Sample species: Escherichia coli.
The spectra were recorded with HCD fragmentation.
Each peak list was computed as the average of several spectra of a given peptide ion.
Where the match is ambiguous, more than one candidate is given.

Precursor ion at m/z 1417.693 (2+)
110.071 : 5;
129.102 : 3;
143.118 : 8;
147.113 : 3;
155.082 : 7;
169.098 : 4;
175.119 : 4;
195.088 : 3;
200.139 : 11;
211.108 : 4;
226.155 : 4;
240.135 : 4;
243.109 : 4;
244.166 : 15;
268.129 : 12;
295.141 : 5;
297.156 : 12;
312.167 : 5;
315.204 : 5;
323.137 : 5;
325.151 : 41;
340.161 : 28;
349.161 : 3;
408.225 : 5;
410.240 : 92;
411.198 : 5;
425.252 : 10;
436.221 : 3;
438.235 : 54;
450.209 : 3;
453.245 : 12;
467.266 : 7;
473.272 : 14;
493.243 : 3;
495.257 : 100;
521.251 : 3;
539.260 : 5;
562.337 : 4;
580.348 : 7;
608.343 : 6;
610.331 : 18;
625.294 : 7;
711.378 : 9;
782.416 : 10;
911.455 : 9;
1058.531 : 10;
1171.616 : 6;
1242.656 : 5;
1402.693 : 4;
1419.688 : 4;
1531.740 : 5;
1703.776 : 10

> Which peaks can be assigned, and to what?
y1 147.113
y2 244.166
y3 315.204
y5 473.272
y6 610.331
y7 711.378
y8 782.416
y9 911.455
y10 1058.531
y11 1171.616
y12 1242.656
y13 1402.693
y16 1703.776
b2 211.108
b3 268.129
b4 325.151
b5 438.235
b6 495.257
b7 608.343
y1-H2O 129.102
y2-H2O 226.155
a3 240.135
a4 297.156
a5 410.240
a6 467.266
a7 580.348
int(PG) 155.082
int(AP) 169.098
int(HG) 195.088
int(GAN) 243.109
int(PGAN) 340.161
int(PGANI) 453.245
imm(H) 110.071

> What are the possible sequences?
1. Q[Gln->pyro-Glu]VGGIGIAPGANIGDEC[Carbamidomethyl]ALFEATHGTAPK | 0.99

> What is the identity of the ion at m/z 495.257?
mz=495.257; ion=b6; description=the first 6 residues (QVGGIG), charge 1+

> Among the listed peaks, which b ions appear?
b2, b3, b4, b5, b6 and b7.

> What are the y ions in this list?
y1, y2, y3, y5, y6, y7, y8, y9, y10, y11, y12, y13 and y16.

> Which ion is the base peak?
The signal at m/z 495.257 is annotated b6: the first 6 residues (QVGGIG), charge 1+.